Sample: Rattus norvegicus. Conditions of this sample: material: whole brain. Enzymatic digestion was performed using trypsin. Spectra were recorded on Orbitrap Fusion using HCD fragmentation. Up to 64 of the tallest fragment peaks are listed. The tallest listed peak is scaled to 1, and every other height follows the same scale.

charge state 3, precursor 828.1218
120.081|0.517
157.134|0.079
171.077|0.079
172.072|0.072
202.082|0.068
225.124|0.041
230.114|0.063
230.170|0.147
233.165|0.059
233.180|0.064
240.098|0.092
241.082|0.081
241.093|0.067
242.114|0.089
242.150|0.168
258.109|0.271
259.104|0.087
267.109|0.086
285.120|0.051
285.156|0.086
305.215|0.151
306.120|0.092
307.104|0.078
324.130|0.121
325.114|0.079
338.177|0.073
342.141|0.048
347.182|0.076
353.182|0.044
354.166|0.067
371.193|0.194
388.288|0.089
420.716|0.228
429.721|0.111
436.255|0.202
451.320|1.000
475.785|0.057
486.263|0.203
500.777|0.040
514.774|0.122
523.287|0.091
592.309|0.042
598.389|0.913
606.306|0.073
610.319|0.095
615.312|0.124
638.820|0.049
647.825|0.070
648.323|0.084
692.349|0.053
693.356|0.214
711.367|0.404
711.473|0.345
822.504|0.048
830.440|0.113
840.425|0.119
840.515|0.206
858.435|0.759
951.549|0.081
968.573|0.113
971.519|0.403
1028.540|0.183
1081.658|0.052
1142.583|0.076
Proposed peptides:
1. [TMTpro]-MSSTFIGNSTAIQELFK[TMTpro], very strong, 99%
PTMs: a TMTpro tag on the N-terminus and a TMTpro tag on K17; Calculated monoisotopic mass: 2481.3434 Da; Explained intensity: 74%; Backbone bonds with an ion: 14 of 16; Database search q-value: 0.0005; Order not fixed by the main ion series: S9-A11
Explained peaks: {"y1+": 451.320, "y2+": 598.389, "y3+": 711.473, "y4+": 840.515, "y5+": 968.573, "y6+": 1081.658, "b1+": 436.255, "b2+": 523.287, "b3+": 610.319, "b4+": 711.367, "b5+": 858.435, "b6+": 971.519, "b7+": 1028.540, "b8+": 1142.583, "y4-H2O+": 822.504, "y5-NH3+": 951.549, "y5-H2O++": 475.785, "b3-H2O+": 592.309, "b4-H2O+": 693.356, "b5-H2O+": 840.425, "a5+": 830.440, "internal GN": 172.072, "internal NS": 202.082, "internal QE-CO": 230.114, "internal QE-H2O": 240.098, "internal GNS-H2O": 241.093, "internal IQ": 242.150, "internal QE": 258.109, "internal GNS": 259.104, "internal IGN": 285.156, "internal IQE-H2O": 353.182, "internal IQE": 371.193, "immonium F": 120.081, "tag ion": 305.215}